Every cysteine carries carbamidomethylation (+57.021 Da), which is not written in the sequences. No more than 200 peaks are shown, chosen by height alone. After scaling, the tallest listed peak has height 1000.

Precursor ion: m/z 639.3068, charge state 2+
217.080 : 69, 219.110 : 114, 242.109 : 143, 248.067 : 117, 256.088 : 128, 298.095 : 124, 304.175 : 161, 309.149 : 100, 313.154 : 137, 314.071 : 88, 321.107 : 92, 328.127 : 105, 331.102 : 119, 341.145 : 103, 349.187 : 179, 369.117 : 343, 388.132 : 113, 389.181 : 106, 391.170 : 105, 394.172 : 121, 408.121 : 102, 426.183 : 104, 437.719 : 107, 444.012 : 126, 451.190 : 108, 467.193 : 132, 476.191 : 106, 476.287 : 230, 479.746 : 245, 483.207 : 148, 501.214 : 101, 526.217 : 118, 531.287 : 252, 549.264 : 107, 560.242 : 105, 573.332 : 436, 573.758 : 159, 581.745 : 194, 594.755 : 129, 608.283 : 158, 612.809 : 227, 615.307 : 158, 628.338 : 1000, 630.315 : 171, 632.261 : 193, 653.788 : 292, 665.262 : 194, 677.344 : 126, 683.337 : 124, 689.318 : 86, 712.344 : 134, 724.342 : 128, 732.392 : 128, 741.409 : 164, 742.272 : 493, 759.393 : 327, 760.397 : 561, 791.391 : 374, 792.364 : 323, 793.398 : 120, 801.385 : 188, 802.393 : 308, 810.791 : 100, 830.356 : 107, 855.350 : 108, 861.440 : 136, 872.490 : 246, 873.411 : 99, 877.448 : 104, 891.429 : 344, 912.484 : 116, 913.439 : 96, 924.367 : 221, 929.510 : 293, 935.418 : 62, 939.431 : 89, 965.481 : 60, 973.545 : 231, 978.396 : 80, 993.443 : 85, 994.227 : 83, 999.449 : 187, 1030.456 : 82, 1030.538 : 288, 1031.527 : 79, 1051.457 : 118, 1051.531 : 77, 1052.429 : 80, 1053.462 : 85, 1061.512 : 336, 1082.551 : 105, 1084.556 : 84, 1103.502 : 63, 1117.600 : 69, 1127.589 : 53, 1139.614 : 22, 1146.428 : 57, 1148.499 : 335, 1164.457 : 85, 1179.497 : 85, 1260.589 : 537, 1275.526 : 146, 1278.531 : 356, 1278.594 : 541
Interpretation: CSTGLGEPISTR
Certainty: 0.99
Modifications: only the fixed ones
Monoisotopic mass: 1276.6082 Da
Precursor error: -7.1 ppm
Explained intensity: 15%
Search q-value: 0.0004
Order not fixed by the main ion series: G6-E7, I9-T11
Interpreted peaks: 476.287 -> y4 | 573.332 -> y5 | 759.393 -> y7 | 872.490 -> y8 | 929.510 -> y9 | 1030.538 -> y10 | 1117.600 -> y11 | 248.067 -> b2 | 1103.502 -> b11 | 912.484 -> y9-NH3 | 331.102 -> b3-H2O | 388.132 -> b4-H2O | 501.214 -> b5-H2O | 630.315 -> p-H2O++

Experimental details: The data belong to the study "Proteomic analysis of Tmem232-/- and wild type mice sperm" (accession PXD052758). Sample source (organism): Mus musculus. Experimental condition: material: sperm from caudal epididymis; time: 8 weeks old; multiplexed genotypes: Tmem232 knockout and wild type. The protein sample was treated with trypsin for digestion. The instrument used was timsTOF Pro. Where isotope peaks gave a fragment's charge, it was converted to its singly charged m/z.